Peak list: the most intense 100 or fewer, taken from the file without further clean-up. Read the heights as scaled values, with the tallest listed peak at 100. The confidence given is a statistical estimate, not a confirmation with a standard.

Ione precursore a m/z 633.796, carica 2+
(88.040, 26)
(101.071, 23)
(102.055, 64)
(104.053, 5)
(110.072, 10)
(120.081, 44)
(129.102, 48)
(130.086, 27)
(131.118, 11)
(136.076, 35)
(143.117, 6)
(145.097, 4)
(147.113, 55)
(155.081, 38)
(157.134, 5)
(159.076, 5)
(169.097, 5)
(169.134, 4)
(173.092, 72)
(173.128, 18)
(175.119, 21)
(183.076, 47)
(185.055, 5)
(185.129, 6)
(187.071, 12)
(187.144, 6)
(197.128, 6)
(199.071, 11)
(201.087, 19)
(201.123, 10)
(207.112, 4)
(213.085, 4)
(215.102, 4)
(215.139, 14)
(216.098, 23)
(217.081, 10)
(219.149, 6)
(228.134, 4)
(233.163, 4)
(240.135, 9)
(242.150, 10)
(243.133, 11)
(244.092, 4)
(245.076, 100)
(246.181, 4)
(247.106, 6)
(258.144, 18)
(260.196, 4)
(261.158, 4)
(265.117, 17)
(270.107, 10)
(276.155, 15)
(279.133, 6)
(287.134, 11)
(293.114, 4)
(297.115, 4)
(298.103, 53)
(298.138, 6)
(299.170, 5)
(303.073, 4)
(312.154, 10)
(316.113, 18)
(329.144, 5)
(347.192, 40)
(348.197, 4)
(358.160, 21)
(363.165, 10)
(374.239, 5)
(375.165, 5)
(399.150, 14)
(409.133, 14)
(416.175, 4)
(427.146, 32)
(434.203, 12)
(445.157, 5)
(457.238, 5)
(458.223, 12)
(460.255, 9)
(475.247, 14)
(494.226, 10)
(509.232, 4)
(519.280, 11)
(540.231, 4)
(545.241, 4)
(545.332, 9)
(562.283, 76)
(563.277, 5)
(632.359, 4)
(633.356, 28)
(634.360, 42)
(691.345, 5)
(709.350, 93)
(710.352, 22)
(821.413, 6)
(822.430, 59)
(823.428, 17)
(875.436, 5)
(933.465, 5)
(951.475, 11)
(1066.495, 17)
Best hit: EADELFSQAEK [very high, 99%]
Modified residues: none
Molecular formula: C54H83N13O22
Calculated mass: 1265.5776 Da
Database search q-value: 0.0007
What each peak is: int. DE (245.076), y6+ (709.350), y5+ (562.283), a2+ (173.092), a1+ (102.055), y7+ (822.430), y1+ (147.113), b3-H2O+ (298.103), y1-H2O+ (129.102), b2-H2O+ (183.076), immonium F (120.081), y3+ (347.192), b4-H2O+ (427.146), y1-NH3+ (130.086), immonium D (88.040), int. SQ (216.098), immonium Q (101.071), y6+ M+1 (710.352), int. DEL (358.160), b2+ (201.087), b3+ (316.113), y2-H2O+ (258.144), y7+ M+1 (823.428), y9+ (1066.495), y2+ (276.155), int. EL-CO (215.139), y4+ (475.247), int. FSQA (434.203), int. AD (187.071), y4-NH3+ (458.223), int. EL (243.133), int. SQA (287.134), y8+ (951.475), int. DE-CO (217.081), int. FSQ (363.165), y6-H2O+ (691.345), y5+ M+1 (563.277), int. QAE (329.144), b4+ (445.157), int. AD-CO (159.076), y8-H2O+ (933.465), y4-H2O+ (457.238), int. LF (261.158), int. SQAE (416.175), int. LF-CO (233.163), b5-H2O+ (540.231), int. LFS (348.197)

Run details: Multi-omics study (metagenomics, metatranscriptomics, metabolomics and metaproteomics) of fecal microbiomes from people with Parkinson's disease, people with idiopathic REM sleep behaviour disorder (a prodrome of Parkinson's disease) and healthy controls. These runs are label-free metaproteomics of stool samples, aimed at functional differences of the gut microbiome between the groups. Sample details: organism: human gut metagenome; material: feces. Digestion was done with trypsin. Instrument of acquisition: Q Exactive HF.